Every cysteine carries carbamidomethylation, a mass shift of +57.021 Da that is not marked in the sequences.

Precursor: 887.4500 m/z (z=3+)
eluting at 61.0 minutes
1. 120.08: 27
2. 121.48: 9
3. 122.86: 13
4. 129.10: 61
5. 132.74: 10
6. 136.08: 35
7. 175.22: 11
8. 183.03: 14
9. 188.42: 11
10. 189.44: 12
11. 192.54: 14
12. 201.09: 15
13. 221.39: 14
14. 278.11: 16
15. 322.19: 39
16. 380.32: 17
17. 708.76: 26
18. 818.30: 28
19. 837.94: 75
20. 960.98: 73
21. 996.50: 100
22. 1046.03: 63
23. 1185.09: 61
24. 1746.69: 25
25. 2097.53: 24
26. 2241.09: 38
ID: KYNYVAMDTEFPGVVARPIGEFR via the M+1 peak
Probability correct: 55%
Measured neutral mass: 2659.328 Da (M+1 peak)
Matched peaks:
1. 120.08: 27 (imm(F))
2. 121.48: 9 (unassigned)
3. 122.86: 13 (unassigned)
4. 129.10: 61 (unassigned)
5. 132.74: 10 (unassigned)
6. 136.08: 35 (imm(Y))
7. 175.22: 11 (unassigned)
8. 183.03: 14 (unassigned)
9. 188.42: 11 (unassigned)
10. 189.44: 12 (unassigned)
11. 192.54: 14 (unassigned)
12. 201.09: 15 (unassigned)
13. 221.39: 14 (unassigned)
14. 278.11: 16 (internal-YN)
15. 322.19: 39 (y2)
16. 380.32: 17 (unassigned)
17. 708.76: 26 (unassigned)
18. 818.30: 28 (unassigned)
19. 837.94: 75 (y15(2+))
20. 960.98: 73 (y17(2+))
21. 996.50: 100 (y18(2+))
22. 1046.03: 63 (y19(2+))
23. 1185.09: 61 (unassigned)
24. 1746.69: 25 (unassigned)
25. 2097.53: 24 (unassigned)
26. 2241.09: 38 (unassigned)

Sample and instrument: Sample source (organism): Homo sapiens. Digestion: trypsin. Fragmented using HCD.